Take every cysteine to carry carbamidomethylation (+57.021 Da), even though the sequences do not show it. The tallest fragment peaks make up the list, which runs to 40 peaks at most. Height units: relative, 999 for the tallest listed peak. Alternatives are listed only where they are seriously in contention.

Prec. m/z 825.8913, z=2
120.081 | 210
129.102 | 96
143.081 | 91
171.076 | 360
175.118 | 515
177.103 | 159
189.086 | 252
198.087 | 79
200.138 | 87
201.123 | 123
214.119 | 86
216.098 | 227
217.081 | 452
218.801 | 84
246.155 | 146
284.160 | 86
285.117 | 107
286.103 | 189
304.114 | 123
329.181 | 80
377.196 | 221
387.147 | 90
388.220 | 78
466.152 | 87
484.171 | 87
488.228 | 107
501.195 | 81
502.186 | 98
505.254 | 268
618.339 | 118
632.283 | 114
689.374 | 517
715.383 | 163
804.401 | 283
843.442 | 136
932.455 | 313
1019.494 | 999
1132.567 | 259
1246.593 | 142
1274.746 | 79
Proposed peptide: TDSTNLSQDAIQMAR [99%]
Mods: none
Taxon: Proteus mirabilis
Measured neutral mass: 1649.768 Da
Order not fixed by the main ion series: T1-D2, T4-N5
Peak identities:
| m/z | ion |
|---|---|
| 175.118 | y1 |
| 246.155 | y2 |
| 377.196 | y3 |
| 505.254 | y4 |
| 618.339 | y5 |
| 689.374 | y6 |
| 804.401 | y7 |
| 932.455 | y8 |
| 1019.494 | y9 |
| 1132.567 | y10 |
| 217.081 | b2 |
| 304.114 | b3 |
| 632.283 | b6 |
| 488.228 | y4-NH3 |
| 286.103 | b3-H2O |
| 387.147 | b4-H2O |
| 501.195 | b5-H2O |
| 189.086 | a2 |
| 198.087 | int(TN-H2O) |
| 201.123 | int(LS) |
| 216.098 | int(TN) |
| 329.181 | int(TNL) |

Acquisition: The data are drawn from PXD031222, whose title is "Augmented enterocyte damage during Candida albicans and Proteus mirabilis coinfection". Organisms in this study: Candida albicans and Proteus mirabilis HI4320. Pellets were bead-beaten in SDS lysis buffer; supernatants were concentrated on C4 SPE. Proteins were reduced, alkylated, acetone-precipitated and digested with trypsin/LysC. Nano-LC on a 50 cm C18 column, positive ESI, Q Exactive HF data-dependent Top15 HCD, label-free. Recorded for this sample: strain: HI4320; medium: KBM cell culture medium; treatment: none (unconditioned medium); time: 5 h. Cleavage enzyme: trypsin. For these measurements the instrument was Q Exactive HF.